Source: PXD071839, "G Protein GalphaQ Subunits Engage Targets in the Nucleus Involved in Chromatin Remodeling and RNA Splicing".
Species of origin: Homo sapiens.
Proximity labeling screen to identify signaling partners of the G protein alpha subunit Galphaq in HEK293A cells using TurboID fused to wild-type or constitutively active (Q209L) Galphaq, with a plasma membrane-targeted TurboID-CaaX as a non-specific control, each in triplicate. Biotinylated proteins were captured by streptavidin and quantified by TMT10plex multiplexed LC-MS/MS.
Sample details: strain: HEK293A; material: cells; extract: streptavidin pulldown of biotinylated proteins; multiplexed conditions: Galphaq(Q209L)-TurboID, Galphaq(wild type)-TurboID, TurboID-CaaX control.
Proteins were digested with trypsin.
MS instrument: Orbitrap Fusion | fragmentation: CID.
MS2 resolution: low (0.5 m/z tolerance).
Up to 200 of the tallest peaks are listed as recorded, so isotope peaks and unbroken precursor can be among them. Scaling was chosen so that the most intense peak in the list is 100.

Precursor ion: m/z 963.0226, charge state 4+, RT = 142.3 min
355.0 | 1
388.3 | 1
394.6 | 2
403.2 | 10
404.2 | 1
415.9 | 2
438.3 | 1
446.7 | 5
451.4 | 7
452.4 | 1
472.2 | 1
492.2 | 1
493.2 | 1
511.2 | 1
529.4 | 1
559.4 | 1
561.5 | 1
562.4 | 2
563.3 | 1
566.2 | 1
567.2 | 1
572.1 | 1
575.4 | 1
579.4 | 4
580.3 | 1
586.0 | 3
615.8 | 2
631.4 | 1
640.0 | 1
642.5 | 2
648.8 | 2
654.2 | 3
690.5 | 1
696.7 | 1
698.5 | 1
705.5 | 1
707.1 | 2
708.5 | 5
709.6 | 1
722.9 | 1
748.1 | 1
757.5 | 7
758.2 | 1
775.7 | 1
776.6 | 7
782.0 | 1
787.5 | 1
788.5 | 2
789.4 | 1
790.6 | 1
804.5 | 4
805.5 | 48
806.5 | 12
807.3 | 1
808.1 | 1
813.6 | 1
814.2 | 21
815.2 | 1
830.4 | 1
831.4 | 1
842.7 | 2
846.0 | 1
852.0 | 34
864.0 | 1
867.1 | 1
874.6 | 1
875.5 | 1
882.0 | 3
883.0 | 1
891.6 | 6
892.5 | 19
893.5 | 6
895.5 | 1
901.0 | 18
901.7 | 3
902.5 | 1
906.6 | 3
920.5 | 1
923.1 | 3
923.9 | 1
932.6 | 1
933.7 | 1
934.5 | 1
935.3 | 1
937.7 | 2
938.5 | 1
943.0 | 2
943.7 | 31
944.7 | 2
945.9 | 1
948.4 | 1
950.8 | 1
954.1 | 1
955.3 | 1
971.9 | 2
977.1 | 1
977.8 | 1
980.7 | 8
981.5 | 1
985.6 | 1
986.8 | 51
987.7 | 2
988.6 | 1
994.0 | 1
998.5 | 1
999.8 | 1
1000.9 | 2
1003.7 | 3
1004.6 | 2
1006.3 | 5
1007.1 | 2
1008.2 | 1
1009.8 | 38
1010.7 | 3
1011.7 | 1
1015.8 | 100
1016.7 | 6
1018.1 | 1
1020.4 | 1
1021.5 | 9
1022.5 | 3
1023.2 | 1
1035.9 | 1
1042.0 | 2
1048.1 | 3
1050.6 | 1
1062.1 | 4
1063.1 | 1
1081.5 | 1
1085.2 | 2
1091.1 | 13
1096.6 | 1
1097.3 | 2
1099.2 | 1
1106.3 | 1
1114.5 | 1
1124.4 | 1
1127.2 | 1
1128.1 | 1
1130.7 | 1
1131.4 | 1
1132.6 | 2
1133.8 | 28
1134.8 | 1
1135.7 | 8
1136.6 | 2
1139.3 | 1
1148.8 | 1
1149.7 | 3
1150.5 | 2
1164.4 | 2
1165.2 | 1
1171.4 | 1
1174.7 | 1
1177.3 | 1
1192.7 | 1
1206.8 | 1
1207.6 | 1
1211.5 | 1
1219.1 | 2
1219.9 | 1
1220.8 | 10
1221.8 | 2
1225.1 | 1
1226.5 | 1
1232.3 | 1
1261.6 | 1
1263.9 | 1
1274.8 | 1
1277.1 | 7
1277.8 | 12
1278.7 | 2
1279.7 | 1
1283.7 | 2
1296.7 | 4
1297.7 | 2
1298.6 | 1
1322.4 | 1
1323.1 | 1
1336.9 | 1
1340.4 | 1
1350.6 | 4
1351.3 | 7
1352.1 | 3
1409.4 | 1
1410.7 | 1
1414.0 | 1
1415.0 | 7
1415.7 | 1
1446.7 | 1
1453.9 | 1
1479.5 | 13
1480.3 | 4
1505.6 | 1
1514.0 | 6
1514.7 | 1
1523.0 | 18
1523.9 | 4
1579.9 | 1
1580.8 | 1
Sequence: (+304.21)-VC(+57.02)EHLNLLEK(+304.21)DYFGLLFQESPEQK(+304.21) (confident, 99%)
Modifications: a TMTpro tag on the N-terminus, carbamidomethylation on C2, a TMTpro tag on K10 and a TMTpro tag on K24
Chemical formula: C157[13C]21H277N35[15N]6O50S
Calculated monoisotopic mass: 3848.0640 Da
Intensity explained: 65%
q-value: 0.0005
Protein: Band 4.1-like protein 2 (EPB41L2, O43491)
Residues: 247-270
Order taken from the database: V1-E9
Interpreted peaks:
y1 +K(+304.21): 451.4
y2 +Q: 579.4
y3 +E: 708.5
y4 +P: 805.5
y4^2: 403.2
y5 +S: 892.5
y6 +E: 1021.5
y7 +Q: 1149.7
y8 +F: 1296.7
y8^2: 648.8
b9^2: 707.1
b10^2 +K(+304.21): 923.1
b11^2 +D: 980.7
b12^2 +Y: 1062.1
b13^2 +F: 1135.7
b14^2 +G: 1164.4
b15^2 +L: 1220.8
b15^3: 814.2
b16^3 +L: 852.0
b17^3 +F: 901.0
b18^2 +Q: 1415.0
b18^3: 943.7
b19^2 +E: 1479.5
b19^3: 986.8
b20^3 +S: 1015.8
b22^3 +PE: 1091.1
b23^3 +Q: 1133.8
y4-NH3: 788.5
y7-NH3: 1132.6
b20^2 or y10: 1523.0
y1 13C: 452.4
y2 13C: 580.3
y3 13C: 709.6
y4-NH3 13C: 789.4
y4 13C: 806.5
y5 13C: 893.5
y6 13C: 1022.5
y7 13C: 1150.5
y8 13C: 1297.7